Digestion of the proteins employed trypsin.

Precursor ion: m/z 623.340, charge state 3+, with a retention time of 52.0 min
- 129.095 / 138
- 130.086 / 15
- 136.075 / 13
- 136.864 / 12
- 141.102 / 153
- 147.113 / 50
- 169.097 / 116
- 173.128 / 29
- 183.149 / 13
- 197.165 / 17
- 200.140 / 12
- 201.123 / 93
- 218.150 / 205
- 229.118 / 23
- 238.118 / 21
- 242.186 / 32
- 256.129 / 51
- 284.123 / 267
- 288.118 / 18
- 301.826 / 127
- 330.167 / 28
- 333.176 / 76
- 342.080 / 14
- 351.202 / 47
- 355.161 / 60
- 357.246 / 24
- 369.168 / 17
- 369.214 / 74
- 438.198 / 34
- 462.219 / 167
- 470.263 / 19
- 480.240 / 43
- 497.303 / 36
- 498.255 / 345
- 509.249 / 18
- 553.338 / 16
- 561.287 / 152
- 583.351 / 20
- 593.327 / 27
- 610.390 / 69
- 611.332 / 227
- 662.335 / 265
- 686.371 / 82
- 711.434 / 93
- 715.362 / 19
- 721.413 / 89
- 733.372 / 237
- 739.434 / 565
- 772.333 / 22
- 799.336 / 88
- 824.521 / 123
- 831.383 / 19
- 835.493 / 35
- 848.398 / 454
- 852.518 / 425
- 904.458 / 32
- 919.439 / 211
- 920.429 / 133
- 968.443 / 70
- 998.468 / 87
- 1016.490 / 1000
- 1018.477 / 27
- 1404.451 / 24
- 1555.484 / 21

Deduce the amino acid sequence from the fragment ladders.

The 3+ precursor ion, m/z 623.340, has neutral mass 1866.998 Da.

y ladder, read from the C-terminal end, beginning with water plus a proton (19.018):
y1 147.113: +128.095 = K
y2 218.150: +71.037 = A
y3 333.176: +115.026 = D
y4 462.219: +129.043 = E
y5 561.287: +99.068 = V
y6 662.335: +101.048 = T
y7 733.372: +71.037 = A
y8 848.398: +115.026 = D
y9 919.439: +71.041 = A
y10 1016.490: +97.051 = P
How far from the last y ion to MH+? 851.52 = a gap of unknown composition

Beginning at a proton (1.007), read the b ions from the N-terminus:
b2 242.186: +241.179 = tentatively K + L/I, order unknown
b(n) 497.303: +255.117 = a gap of unknown composition
b(n) 610.390: +113.087 = L/I
b(n) 739.434: +129.044 = E
b(n) 852.518: +113.084 = L/I

Reading, N- to C-terminus: [241.179 Da][255.117 Da]LELPADATVEDAK (unresolved stretches are given as masses). Mass does not tell L from I, so L stands for either.

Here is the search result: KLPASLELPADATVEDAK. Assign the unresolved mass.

KL accounts for the 241.179 gap (calc. 241.179).
PAS accounts for the 255.117 gap (calc. 255.122).
Its calculated mass is 1866.994 Da, and the precursor gives 1866.998.

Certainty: 99%
Annotated peaks:
y1-NH3+ 130.086
internal PA-CO 141.102
y1+ 147.113
internal PA 169.097
y2-H2O+ 200.140
y2-NH3+ 201.123
y2+ 218.150
internal VE 229.118
internal PAS-H2O 238.118
b2+ 242.186
internal PAS 256.129
internal PAD 284.123
internal DAT 288.118
internal SLE 330.167
y3+ 333.176
internal PADA 355.161
internal LPAS 369.214
y4+ 462.219
b5+ 497.303
internal PASLE 498.255
y5+ 561.287
b6+ 610.390
y6+ 662.335
y7-H2O+ 715.362
y7+ 733.372
b7+ 739.434
a8+ 824.521
b8-NH3+ 835.493
y8+ 848.398
b8+ 852.518
y9+ 919.439
y10+ 1016.490